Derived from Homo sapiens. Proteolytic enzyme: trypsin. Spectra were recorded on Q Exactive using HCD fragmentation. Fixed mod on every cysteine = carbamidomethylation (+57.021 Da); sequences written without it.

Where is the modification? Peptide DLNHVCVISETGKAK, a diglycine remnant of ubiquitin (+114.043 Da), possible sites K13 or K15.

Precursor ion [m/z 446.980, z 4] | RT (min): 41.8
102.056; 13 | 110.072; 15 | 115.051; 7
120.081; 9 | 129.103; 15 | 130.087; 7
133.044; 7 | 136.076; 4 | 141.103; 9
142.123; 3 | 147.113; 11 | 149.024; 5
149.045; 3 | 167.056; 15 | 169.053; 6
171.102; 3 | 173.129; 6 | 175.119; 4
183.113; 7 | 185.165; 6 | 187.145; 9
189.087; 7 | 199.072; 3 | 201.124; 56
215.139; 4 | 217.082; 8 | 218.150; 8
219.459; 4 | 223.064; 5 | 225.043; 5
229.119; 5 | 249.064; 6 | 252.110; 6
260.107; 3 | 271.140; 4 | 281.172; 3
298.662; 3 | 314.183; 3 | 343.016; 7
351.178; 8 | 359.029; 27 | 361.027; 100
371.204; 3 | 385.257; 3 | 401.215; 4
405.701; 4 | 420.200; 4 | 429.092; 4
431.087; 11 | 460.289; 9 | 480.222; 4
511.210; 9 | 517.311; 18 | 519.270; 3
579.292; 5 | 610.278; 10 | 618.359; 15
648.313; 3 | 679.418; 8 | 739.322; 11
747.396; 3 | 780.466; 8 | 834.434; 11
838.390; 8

Ion evidence (y1 at 147.113 and y2 at 218.150) fits K13, not K15. The site of modification is K13; the peptide is DLNHVCVISETGK[+114.0429]AK.

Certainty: 99%
Peak identities: Imm-E at 102.056; Imm-H at 110.072; y1-H2O at 129.103; y1-NH3 at 130.087; Imm-C(cam) at 133.044; y1 at 147.113; a2 at 201.124; y2 at 218.150; b2 at 229.119; internal NHV at 351.178; internal GK[+114.0429]A at 371.204; internal TGK[+114.0429] at 401.215; y3 at 460.289; b4 at 480.222; internal NHVC at 511.210; y4 at 517.311; b5 at 579.292; y5 at 618.359; b6 at 739.322; y6 at 747.396; y7 at 834.434; b7 at 838.390